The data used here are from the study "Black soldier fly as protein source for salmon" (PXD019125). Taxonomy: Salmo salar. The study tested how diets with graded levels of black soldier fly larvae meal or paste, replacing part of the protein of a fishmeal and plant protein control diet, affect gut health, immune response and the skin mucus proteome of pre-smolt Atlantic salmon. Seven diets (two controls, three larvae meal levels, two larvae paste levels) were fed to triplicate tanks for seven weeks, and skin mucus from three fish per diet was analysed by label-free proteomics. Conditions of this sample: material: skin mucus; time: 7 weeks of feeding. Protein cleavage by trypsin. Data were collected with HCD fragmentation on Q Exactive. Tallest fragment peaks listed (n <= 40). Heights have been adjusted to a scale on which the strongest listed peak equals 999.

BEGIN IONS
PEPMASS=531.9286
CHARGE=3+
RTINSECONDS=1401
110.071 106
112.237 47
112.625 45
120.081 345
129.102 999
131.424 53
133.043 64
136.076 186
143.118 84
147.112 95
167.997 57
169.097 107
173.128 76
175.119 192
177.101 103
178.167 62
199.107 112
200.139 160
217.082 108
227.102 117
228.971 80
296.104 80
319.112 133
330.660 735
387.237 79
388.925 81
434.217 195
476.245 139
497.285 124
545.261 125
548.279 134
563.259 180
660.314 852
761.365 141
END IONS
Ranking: {"GKGFSAVADTPEMQR": "90%"}
Error: +1.4 ppm
Share of listed intensity explained: 52%
Bond coverage: 6 of 14
Measured neutral mass: 1592.764 Da
Stretches of unproven order: G1-A6, V7-D9, M13-Q14
Peak annotations: 660.314 = y5 | 330.660 = y5++ | 120.081 = imm(F) | 434.217 = y3 | 175.119 = y1 | 563.259 = y4 | 761.365 = y6 | 548.279 = b6 | 227.102 = internal PE | 199.107 = internal TP | 217.082 = internal DT | 169.097 = b2-NH3